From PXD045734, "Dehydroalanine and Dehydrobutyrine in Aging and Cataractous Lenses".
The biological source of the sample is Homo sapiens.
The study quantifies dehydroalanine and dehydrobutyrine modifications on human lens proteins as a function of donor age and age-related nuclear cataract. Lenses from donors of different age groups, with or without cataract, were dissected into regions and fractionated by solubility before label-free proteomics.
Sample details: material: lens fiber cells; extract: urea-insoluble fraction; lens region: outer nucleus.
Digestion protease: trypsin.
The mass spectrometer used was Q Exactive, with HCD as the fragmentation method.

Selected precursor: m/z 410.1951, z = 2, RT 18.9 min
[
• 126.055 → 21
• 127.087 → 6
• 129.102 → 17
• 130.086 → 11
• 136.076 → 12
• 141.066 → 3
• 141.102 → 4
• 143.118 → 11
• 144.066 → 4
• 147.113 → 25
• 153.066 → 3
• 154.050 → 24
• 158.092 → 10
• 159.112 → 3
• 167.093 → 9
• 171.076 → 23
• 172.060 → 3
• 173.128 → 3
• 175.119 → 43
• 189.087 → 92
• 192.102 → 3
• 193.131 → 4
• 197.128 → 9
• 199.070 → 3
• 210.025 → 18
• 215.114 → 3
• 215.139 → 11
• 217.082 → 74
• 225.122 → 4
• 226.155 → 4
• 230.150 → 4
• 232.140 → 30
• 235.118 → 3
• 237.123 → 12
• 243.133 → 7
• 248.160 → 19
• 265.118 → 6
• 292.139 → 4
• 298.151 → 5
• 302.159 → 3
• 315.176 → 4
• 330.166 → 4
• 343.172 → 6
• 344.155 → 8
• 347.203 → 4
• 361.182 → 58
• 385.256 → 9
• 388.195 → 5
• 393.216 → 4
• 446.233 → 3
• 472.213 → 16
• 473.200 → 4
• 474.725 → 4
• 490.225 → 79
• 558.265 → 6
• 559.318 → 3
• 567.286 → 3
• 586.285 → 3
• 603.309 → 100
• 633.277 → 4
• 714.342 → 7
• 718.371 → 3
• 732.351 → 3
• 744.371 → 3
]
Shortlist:
#1 SQ(deam)LEEGR, 0.99
Matched intensity: 63%
Bonds covered: 6 of 6
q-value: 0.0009
Protein's organism: Homo sapiens
Measured neutral mass: 818.376 Da
Stretches of unproven order: none
Matched peaks:
[
• 126.055 → 21 "none"
• 127.087 → 6 "none"
• 129.102 → 17 "none"
• 130.086 → 11 "none"
• 136.076 → 12 "none"
• 141.066 → 3 "none"
• 141.102 → 4 "none"
• 143.118 → 11 "none"
• 144.066 → 4 "none"
• 147.113 → 25 "none"
• 153.066 → 3 "none"
• 154.050 → 24 "none"
• 158.092 → 10 "y1-NH3"
• 159.112 → 3 "none"
• 167.093 → 9 "none"
• 171.076 → 23 "none"
• 172.060 → 3 "none"
• 173.128 → 3 "none"
• 175.119 → 43 "y1"
• 189.087 → 92 "a2"
• 192.102 → 3 "none"
• 193.131 → 4 "none"
• 197.128 → 9 "none"
• 199.070 → 3 "b2-H2O"
• 210.025 → 18 "none"
• 215.114 → 3 "y2-NH3"
• 215.139 → 11 "int(Q(deam)L-CO)"
• 217.082 → 74 "b2"
• 225.122 → 4 "none"
• 226.155 → 4 "none"
• 230.150 → 4 "none"
• 232.140 → 30 "y2"
• 235.118 → 3 "none"
• 237.123 → 12 "none"
• 243.133 → 7 "int(Q(deam)L)"
• 248.160 → 19 "none"
• 265.118 → 6 "none"
• 292.139 → 4 "none"
• 298.151 → 5 "none"
• 302.159 → 3 "y5²⁺"
• 315.176 → 4 "none"
• 330.166 → 4 "b3"
• 343.172 → 6 "y3-H2O"
• 344.155 → 8 "y3-NH3"
• 347.203 → 4 "none"
• 361.182 → 58 "y3"
• 385.256 → 9 "none"
• 388.195 → 5 "none"
• 393.216 → 4 "none"
• 446.233 → 3 "none"
• 472.213 → 16 "y4-H2O"
• 473.200 → 4 "y4-NH3"
• 474.725 → 4 "none"
• 490.225 → 79 "y4"
• 558.265 → 6 "none"
• 559.318 → 3 "none"
• 567.286 → 3 "none"
• 586.285 → 3 "y5-NH3"
• 603.309 → 100 "y5"
• 633.277 → 4 "none"
• 714.342 → 7 "y6-H2O"
• 718.371 → 3 "none"
• 732.351 → 3 "y6"
• 744.371 → 3 "none"
]